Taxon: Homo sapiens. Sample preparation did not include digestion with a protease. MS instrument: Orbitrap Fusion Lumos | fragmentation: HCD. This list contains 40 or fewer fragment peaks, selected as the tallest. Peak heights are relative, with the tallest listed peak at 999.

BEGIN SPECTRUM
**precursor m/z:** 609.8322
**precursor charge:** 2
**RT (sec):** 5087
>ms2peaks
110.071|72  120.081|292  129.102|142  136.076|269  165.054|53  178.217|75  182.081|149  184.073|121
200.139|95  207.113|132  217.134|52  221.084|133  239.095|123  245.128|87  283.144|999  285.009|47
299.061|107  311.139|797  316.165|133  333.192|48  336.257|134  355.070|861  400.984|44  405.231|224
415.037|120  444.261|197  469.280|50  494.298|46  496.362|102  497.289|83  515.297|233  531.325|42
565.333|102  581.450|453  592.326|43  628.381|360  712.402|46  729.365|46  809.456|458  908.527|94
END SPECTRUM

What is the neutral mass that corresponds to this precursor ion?
The neutral mass is 1217.650 Da, from (m/z − 1.00728) × 2.

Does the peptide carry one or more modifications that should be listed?
Negative.

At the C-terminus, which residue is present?
Tyrosine (Y)

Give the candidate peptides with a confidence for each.
  FYVPFAKALY (0.99)

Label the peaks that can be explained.
- 120.081: imm(F)
- 136.076: imm(Y)
- 182.081: y1
- 200.139: internal AK
- 217.134: internal PF-CO
- 245.128: internal PF
- 283.144: a2
- 311.139: b2
- 316.165: internal PFA
- 405.231: y7²⁺
- 444.261: internal PFAK
- 494.298: y4
- 515.297: internal PFAKA
- 565.333: y5
- 628.381: internal PFAKAL
- 712.402: y6
- 809.456: y7
- 908.527: y8

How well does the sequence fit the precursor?
The calculated m/z comes out at 609.8315, for an error of +1.1 ppm.